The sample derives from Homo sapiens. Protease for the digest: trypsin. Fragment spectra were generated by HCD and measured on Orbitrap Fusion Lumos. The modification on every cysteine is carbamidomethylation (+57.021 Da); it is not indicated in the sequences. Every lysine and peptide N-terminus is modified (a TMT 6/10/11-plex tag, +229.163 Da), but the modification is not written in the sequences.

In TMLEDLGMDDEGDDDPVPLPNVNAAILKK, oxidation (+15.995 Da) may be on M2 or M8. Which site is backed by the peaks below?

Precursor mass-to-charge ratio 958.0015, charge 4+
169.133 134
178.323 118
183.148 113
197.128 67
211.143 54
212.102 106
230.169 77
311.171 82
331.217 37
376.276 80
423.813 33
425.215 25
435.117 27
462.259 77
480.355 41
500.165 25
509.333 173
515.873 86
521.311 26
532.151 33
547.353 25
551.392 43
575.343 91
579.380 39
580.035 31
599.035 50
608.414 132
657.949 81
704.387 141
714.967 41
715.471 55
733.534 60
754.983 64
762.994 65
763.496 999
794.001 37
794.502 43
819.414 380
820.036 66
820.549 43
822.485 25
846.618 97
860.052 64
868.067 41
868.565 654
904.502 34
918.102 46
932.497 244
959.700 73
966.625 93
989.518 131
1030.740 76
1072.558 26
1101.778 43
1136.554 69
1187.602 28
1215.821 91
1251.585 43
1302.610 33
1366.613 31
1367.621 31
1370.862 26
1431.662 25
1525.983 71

Agreement with b4 at 704.387, b5 at 819.414 and b6 at 932.497 is found for M8 but not for M2. Answer: M8 (TMLEDLGM(ox)DDEGDDDPVPLPNVNAAILKK).

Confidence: very high, 99%
Peak assignments: 169.133 is PV-CO internal, 183.148 is PL-CO internal, 197.128 is PV internal, 211.143 is PL internal, 212.102 is PN internal, 230.169 is tag ion, 311.171 is PNV internal, 331.217 is b1, 376.276 is y1, 423.813 is y3++, 425.215 is PNVN internal, 435.117 is GM(ox)DD internal, 462.259 is b2, 480.355 is y4++, 509.333 is y10+++, 515.873 is y5++, 521.311 is PLPNV internal, 547.353 is a3, 551.392 is y6++, 575.343 is b3, 579.380 is y12+++, 608.414 is y7++, 657.949 is y8++, 704.387 is b4, 714.967 is y9++, 715.471 is y9++ 13C, 733.534 is y2, 754.983 is y10-NH3++, 763.496 is y10++, 819.414 is b5, 820.036 is y11++, 846.618 is y3, 860.052 is y12-NH3++, 868.565 is y12++, 904.502 is a6, 918.102 is y13++, 932.497 is b6, 959.700 is y4, 966.625 is y14++, 989.518 is b7, 1030.740 is y5, 1072.558 is b8-CH4SO, 1101.778 is y6, 1136.554 is b8, 1215.821 is y7, 1251.585 is b9, 1302.610 is b10-CH4SO, 1366.613 is b10, 1367.621 is b10 13C, 1525.983 is y10